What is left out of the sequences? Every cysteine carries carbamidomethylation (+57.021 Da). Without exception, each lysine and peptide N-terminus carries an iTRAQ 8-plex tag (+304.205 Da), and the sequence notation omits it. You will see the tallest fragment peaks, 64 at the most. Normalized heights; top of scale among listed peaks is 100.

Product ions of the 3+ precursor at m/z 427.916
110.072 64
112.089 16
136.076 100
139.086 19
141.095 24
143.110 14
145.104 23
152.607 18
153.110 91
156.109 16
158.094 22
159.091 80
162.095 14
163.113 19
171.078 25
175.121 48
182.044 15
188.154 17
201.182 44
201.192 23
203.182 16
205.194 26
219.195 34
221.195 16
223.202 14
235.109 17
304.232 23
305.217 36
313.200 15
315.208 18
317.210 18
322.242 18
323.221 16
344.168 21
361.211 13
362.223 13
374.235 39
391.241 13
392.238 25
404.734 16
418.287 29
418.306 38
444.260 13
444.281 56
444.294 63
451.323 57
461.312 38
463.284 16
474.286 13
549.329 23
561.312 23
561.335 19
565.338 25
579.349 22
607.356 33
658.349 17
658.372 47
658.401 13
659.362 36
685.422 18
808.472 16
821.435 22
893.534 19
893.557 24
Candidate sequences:
  RYPSLWR, 0.99
Chemical formula: C53[13C]7H92N17[15N]O13
Share of listed intensity explained: 30%
Backbone bonds with an ion: 5 of 6
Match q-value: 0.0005
Species: Felis catus
Observed mass: 1280.726 Da
Identified fragments:
175.121 y1
474.286 y3
561.312 y4
658.372 y5
821.435 y6
461.312 b1
808.472 b4
404.734 b4(2+)
158.094 y1-NH3
344.168 y2-NH3
607.356 b2-NH3
112.089 R-NH3 immonium
136.076 Y immonium
159.091 W immonium
305.217 tag ion

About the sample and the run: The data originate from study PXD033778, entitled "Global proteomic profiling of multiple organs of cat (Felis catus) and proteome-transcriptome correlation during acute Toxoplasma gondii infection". The sample originates from Felis catus. Sample details: time: 7 days post-infection. Digestion enzyme: trypsin. The measurements were made on TripleTOF 5600.